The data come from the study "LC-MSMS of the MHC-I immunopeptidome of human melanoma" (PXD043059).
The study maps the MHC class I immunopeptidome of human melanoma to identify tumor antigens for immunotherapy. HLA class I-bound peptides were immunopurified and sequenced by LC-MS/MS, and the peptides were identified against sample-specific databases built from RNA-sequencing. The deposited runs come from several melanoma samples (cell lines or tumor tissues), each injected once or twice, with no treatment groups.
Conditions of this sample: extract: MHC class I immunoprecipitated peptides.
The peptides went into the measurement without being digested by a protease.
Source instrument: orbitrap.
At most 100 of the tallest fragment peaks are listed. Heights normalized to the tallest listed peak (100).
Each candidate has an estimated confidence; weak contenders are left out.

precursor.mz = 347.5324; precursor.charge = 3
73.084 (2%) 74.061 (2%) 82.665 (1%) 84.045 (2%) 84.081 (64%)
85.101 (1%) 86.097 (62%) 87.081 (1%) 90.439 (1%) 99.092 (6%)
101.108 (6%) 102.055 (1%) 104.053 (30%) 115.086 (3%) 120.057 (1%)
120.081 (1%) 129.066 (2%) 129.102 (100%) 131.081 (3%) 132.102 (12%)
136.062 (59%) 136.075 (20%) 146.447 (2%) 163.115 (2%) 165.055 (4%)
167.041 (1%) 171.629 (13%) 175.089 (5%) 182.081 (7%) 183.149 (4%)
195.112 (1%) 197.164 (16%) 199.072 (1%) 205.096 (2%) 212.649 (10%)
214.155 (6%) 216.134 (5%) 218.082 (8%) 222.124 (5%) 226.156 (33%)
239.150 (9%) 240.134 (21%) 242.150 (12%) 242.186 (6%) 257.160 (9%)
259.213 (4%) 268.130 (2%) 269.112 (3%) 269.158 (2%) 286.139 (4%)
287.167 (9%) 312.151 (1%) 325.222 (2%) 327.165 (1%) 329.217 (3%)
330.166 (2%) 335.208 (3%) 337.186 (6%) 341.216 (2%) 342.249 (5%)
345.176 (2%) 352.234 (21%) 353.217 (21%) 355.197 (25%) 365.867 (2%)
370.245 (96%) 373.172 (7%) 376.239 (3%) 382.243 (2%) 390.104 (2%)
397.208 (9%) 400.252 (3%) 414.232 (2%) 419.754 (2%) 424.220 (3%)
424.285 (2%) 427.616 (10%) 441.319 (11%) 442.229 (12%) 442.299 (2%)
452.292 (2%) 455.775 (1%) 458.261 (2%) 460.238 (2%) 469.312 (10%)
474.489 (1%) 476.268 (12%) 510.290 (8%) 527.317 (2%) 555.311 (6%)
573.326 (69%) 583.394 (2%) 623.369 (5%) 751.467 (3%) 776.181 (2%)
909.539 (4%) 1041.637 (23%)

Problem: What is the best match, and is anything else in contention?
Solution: MASKILKSY (high)

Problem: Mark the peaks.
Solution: 182.081 y1; 269.112 y2; 397.208 y3; 510.290 y4; 623.369 y5; 751.467 y6; 376.239 y6++; 419.754 y7++; 909.539 y8; 175.089 a2; 84.081 K-NH3 immonium; 86.097 L/I immonium; 101.108 K immonium; 104.053 M immonium; 136.075 Y immonium

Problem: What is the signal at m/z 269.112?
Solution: The peak at m/z 269.112 belongs to y2, i.e. the last 2 residues (SY), charge 1+.

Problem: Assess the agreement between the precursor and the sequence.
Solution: From the calculated m/z, 347.5318, an error of +1.7 ppm follows.

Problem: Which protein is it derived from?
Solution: Origin recognition complex subunit 6 (ORC6, Q9Y5N6), residues 113 to 121.

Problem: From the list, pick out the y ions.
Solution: y1, y2, y3, y4, y5, y6, y7 and y8.